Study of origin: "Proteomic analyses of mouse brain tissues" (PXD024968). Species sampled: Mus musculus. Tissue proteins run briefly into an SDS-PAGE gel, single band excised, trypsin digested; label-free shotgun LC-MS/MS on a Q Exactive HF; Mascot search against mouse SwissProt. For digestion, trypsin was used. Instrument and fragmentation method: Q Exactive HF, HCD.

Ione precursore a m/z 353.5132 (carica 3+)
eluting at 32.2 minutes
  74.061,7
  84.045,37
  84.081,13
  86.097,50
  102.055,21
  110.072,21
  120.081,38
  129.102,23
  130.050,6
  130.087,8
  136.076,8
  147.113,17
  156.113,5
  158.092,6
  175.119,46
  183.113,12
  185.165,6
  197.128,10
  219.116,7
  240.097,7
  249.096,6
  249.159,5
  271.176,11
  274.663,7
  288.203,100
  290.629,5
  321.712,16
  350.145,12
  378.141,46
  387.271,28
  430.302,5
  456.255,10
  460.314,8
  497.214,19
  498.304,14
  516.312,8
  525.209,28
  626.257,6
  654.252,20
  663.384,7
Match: EEHFEVLR
Match confidence: 99%
PTMs: none; Elemental formula: C47H71N13O15; Precursor error: -1.4 ppm; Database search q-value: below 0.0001; Source protein: Titin (Ttn, A2ASS6); Position in protein: 916-923; Taxon: Mus musculus; Neutral mass: 1057.518 Da
Matched peaks: y1 (175.119), y2 (288.203), y3 (387.271), y4 (516.312), y5 (663.384), y1-NH3 (158.092), y2-NH3 (271.176), y4-H2O (498.304), b3-H2O (378.141), b4-H2O (525.209), b5-H2O (654.252), a1 (102.055), imm(E-H2O) (84.045), imm(L/I) (86.097), imm(H) (110.072), imm(F) (120.081)